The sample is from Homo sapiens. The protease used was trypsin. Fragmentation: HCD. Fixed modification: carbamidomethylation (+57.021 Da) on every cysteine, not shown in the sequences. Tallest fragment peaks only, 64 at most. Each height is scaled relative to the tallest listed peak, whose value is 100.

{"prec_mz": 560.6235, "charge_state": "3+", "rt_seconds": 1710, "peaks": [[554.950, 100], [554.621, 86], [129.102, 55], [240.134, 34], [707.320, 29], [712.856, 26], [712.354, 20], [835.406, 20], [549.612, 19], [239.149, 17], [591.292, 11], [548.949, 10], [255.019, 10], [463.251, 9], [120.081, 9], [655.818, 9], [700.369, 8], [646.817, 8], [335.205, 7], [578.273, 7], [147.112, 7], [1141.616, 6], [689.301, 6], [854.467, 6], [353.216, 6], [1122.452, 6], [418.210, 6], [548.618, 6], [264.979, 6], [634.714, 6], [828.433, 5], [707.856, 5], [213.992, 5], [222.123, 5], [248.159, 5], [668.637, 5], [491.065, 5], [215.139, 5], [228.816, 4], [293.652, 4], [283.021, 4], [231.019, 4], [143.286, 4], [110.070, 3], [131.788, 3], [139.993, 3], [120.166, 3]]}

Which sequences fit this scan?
{"QKLEAFQKEDSQTK": "confident"}

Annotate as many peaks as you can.
120.081: b2-H2O(2+)
129.102: y1-H2O
147.112: y1
239.149: b2-H2O
240.134: b2-NH3
248.159: y2
353.216: b3-NH3
418.210: y7(2+)
463.251: y4
554.621: parent-H2O(3+)
554.950: parent-NH3(3+)
578.273: y5
591.292: y10(2+)
646.817: y11-H2O(2+)
655.818: y11(2+)
689.301: y6-H2O
700.369: b6-NH3
707.320: y6
707.856: b12-H2O(2+)
712.354: y12(2+)
712.856: y12(2+) isotope
828.433: b7-NH3
835.406: y7